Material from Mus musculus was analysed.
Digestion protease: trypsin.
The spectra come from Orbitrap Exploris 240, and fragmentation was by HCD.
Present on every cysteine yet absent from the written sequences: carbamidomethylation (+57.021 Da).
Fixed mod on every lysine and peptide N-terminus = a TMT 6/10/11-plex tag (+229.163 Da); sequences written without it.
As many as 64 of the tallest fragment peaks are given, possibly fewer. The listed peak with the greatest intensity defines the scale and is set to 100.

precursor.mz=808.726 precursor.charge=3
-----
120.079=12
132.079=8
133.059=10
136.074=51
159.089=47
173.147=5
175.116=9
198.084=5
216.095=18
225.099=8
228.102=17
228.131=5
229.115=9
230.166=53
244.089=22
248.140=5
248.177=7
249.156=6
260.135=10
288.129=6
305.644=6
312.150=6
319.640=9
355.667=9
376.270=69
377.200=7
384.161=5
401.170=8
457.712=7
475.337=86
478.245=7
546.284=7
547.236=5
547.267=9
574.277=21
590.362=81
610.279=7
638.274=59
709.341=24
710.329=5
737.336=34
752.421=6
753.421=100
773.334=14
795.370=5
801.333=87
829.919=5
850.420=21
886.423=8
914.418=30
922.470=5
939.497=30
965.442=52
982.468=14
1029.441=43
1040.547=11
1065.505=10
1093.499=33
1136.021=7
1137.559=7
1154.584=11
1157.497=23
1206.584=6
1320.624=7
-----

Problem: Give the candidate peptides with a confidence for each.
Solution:
  M(+15.99)TCYIDQLNTWYDVK (secure, 99%)

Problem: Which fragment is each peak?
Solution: {"imm(Y)": 136.074, "imm(W)": 159.089, "internal NT-H2O": 198.084, "internal NT": 216.095, "internal LN": 228.131, "internal ID": 229.115, "tag ion": 230.166, "internal DQ": 244.089, "internal TW-CO": 260.135, "internal TW": 288.129, "y1": 376.270, "b1": 377.200, "y2": 475.337, "b2": 478.245, "b3-CH4SO": 574.277, "y3": 590.362, "a3": 610.279, "b3": 638.274, "b4-CH4SO": 737.336, "y4": 753.421, "a4": 773.334, "b4": 801.333, "b5-CH4SO": 850.420, "a5": 886.423, "b5": 914.418, "y5-NH3": 922.470, "y5": 939.497, "y13-NH3^2+": 965.442, "b6": 1029.441, "y6": 1040.547, "b7-CH4SO": 1093.499, "y7-NH3": 1137.559, "y7": 1154.584, "b7": 1157.497, "b8-CH4SO": 1206.584, "b9-CH4SO": 1320.624}

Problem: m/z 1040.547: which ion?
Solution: mz=1040.547; ion=y6; description=the last 6 residues (TWYDVK), charge 1+